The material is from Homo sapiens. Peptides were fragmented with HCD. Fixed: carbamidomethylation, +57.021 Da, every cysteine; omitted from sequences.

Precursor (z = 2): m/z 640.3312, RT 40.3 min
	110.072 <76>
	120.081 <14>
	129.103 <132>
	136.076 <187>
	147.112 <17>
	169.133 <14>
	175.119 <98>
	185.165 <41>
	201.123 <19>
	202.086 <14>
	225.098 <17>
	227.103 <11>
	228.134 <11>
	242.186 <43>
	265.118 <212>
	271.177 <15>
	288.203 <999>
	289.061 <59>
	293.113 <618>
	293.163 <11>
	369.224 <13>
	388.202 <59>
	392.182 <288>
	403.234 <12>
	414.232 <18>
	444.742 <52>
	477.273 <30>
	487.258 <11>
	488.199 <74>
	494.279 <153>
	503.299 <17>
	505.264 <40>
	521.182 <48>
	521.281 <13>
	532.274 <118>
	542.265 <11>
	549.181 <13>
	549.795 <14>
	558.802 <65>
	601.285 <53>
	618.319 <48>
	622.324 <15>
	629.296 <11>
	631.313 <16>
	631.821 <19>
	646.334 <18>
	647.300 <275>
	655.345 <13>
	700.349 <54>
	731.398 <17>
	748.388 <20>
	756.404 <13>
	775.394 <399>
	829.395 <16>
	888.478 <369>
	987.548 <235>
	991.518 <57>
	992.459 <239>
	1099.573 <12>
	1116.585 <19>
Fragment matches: 175.119 [y1+]; 288.203 [y2+]; 403.234 [y3+]; 532.274 [y4+]; 647.300 [y5+]; 775.394 [y6+]; 388.202 [y6++]; 888.478 [y7+]; 444.742 [y7++]; 987.548 [y8+]; 494.279 [y8++]; 1116.585 [y9+]; 558.802 [y9++]; 293.113 [b2+]; 392.182 [b3+]; 505.264 [b4+]; 748.388 [b6+]; 992.459 [b8+]; 271.177 [y2-NH3+]; 629.296 [y5-H2O+]; 1099.573 [y9-NH3+]; 549.795 [y9-H2O++]; 487.258 [b4-H2O+]; 265.118 [a2+]; 477.273 [a4+]; 631.821 [prec-NH3++]; 242.186 [internal LK]; 488.199 [internal KDED]; 136.076 [imm(Y)]
Best hit: YEVLKDEDLR
Conf.: 0.99
Other possibilities: none close
Modified residues: none; Formula: C56H90N14O20; Precursor mass error: +1.8 ppm; Matched intensity: 84%; Backbone bonds with an ion: 9 of 9; Protein: DnaJ homolog subfamily C member 10 (DNAJC10, Q8IXB1); Position in protein: 84-93; Precursor neutral mass: 1278.648 Da; Order not fixed by the main ion series: none